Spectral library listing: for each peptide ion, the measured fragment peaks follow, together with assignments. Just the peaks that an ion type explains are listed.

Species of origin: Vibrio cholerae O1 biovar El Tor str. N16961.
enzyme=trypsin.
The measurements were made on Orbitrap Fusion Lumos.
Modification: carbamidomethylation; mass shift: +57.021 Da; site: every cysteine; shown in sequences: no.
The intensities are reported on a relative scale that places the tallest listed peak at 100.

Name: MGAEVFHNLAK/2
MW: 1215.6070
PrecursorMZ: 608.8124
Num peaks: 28
104.053 36 M immonium
129.103 16 y1-H2O
130.087 14 y1-NH3
147.113 27 y1
189.070 57 b2
201.087 15 internal AE
218.150 24 y2
258.109 20 internal GAE
260.107 48 b3
357.177 10 internal GAEV
361.155 11 a4
389.149 33 b4
399.177 11 internal FHN
445.278 30 y4
470.260 10 y8-H2O^2
479.263 10 y8^2
512.263 11 internal FHNL
514.781 20 y9^2
543.291 38 y10^2
582.337 45 y5
729.405 100 y6
828.473 59 y7
886.389 13 b8
957.516 40 y8
999.474 15 b9
1028.554 20 y9
1070.511 15 b10
1085.575 59 y10
Confidence: 0.99

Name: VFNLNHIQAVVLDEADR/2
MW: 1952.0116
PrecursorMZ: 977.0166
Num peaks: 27
110.072 21 H immonium
120.081 74 F immonium
175.119 54 y1
219.149 23 a2
228.135 14 internal NL
247.145 24 b2
262.119 21 internal FN
361.186 66 b3
365.193 12 internal LNH
490.226 56 y4
605.251 13 y5
683.361 12 y12^2
697.379 23 a6
718.337 28 y6
725.374 40 b6
817.406 34 y7
838.456 20 b7
916.476 29 y8
968.504 19 precursor-NH3^2
987.513 46 y9
1037.549 12 b9
1097.555 13 y10-H2O
1098.551 24 y10-NH3
1115.568 100 y10
1228.655 73 y11
1365.719 30 y12
1479.759 27 y13
Confidence: 0.99

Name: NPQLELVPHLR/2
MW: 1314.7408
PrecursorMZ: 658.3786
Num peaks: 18
101.071 18 Q immonium
110.072 9 H immonium
175.119 25 y1
226.119 21 internal PQ
323.135 24 b3-NH3
340.162 31 b3
453.247 9 b4
522.316 100 y4
565.259 10 b5-NH3
582.287 16 b5
601.361 16 y10^2
621.385 27 y5
649.865 9 precursor-NH3^2
695.374 12 b6
734.467 46 y6
863.511 75 y7
976.596 79 y8
1104.652 19 y9
Confidence: 0.99